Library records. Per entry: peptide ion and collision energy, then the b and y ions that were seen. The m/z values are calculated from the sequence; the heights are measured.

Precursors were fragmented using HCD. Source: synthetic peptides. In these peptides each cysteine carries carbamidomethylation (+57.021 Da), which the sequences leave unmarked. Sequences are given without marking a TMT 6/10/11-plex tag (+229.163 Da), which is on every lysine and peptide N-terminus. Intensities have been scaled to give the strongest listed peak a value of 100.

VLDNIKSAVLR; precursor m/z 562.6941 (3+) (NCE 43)
175.119	100	y(1)
288.203	8	y(2)
329.239	46	b(1)
387.271	5	y(3)
442.323	16	b(2)
451.803	6	y(6)^2
458.309	6	y(4)
508.345	6	y(7)^2
545.341	14	y(5)
557.350	57	b(3)
565.366	56	y(8)^2
571.371	20	b(6)^2
614.887	26	b(7)^2
622.880	9	y(9)^2
650.405	40	b(8)^2
671.393	28	b(4)
679.422	21	y(10)^2
699.940	15	b(9)^2
756.482	16	b(10)^2
784.477	7	b(5)
902.598	4	y(6)
1015.683	1	y(7)
1129.725	1	y(8)
1244.752	2	y(9)
1299.804	2	b(8)
1357.836	3	y(10)

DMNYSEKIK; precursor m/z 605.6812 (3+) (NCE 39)
345.197	87	b(1)
376.276	100	y(1)
423.812	53	y(3)^2
476.238	27	b(2)
488.334	15	y(4)^2
489.360	45	y(2)
531.850	23	y(5)^2
590.281	47	b(3)
613.381	27	y(6)^2
663.842	46	b(7)^2
670.403	28	y(7)^2
720.384	20	b(8)^2
735.923	54	y(8)^2
753.344	19	b(4)
840.376	14	b(5)
846.618	6	y(3)
969.419	16	b(6)
975.660	5	y(4)
1062.692	8	y(5)
1225.756	3	y(6)

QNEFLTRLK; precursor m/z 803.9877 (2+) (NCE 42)
358.229	70	b(1)
376.276	100	y(1)
472.272	35	b(2)
489.360	51	y(2)
503.834	11	y(6)^2
559.811	11	b(7)^2
601.314	76	b(3)
645.461	9	y(3)
746.509	9	y(4)
748.383	50	b(4)
859.593	12	y(5)
861.467	28	b(5)
962.514	15	b(6)
1006.661	26	y(6)
1135.704	5	y(7)
1249.747	26	y(8)

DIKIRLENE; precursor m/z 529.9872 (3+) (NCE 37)
148.060	14	y(1)
262.103	14	y(2)
345.197	57	b(1)
408.273	100	b(3)^2
464.815	43	b(4)^2
622.382	100	y(8)^2